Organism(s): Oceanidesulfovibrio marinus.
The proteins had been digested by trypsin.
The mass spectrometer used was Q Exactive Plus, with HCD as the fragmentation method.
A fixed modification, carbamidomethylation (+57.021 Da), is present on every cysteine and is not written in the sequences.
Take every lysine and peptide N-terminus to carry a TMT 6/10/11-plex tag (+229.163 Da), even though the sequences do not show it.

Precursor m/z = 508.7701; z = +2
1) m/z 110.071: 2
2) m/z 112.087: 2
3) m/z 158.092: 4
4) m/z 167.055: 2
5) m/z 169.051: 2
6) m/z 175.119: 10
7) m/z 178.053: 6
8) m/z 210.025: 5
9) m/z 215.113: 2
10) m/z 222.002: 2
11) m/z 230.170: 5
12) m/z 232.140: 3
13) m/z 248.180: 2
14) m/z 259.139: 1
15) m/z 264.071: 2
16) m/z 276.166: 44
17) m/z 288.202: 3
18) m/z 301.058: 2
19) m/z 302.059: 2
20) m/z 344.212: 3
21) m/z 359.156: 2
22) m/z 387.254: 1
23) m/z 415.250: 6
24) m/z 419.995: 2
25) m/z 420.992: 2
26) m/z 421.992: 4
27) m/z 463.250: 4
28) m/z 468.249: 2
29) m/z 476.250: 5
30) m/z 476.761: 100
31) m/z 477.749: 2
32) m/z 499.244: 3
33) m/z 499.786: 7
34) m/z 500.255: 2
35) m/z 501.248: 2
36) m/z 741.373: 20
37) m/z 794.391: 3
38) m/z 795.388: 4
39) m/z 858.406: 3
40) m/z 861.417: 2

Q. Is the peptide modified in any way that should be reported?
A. The answer is no.

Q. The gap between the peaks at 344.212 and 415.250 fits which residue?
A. Between the peaks lies a gap of 71.038, matching alanine (A), for which the residue mass is 71.037.

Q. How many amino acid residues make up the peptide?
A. 7 residues.

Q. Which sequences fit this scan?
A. NAPNDTR
Match confidence: 95%

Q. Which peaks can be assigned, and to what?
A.
112.087 imm R-17
158.092 y1-17
175.119 y1
230.170 whole tag
259.139 y2-17
276.166 y2
344.212 b1
387.254 a2
415.250 b2
500.255 precursor-17^2+
741.373 b5

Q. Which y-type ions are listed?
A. y1 and y2.